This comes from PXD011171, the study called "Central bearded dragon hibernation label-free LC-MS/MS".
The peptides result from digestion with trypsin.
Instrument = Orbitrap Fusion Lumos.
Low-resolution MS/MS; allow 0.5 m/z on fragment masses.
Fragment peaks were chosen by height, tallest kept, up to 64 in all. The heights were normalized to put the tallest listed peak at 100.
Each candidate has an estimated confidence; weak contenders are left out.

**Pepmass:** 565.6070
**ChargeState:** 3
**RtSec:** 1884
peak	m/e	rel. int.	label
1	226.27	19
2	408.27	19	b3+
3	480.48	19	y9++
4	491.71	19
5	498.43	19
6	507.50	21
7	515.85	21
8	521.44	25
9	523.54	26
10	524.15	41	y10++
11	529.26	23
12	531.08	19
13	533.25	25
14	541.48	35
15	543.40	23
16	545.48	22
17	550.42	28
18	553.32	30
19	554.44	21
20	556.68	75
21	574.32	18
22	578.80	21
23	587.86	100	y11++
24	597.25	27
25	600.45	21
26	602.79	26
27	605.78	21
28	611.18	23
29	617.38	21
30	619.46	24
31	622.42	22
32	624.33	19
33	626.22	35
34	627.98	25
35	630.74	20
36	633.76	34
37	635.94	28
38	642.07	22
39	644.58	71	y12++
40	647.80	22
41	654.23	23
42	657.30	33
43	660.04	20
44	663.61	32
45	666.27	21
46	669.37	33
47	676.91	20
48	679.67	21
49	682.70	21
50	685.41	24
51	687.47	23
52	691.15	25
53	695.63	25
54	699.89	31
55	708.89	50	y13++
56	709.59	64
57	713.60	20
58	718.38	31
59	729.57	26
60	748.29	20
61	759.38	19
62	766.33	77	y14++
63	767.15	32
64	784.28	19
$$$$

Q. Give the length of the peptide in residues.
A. 15 residues long.

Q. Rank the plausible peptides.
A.
1) YDELQSSSGRDGKPR | confident, 99%

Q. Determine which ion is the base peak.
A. The m/z 587.86 peak is y11++, meaning the last 11 residues (QSSSGRDGKPR), charge 2+.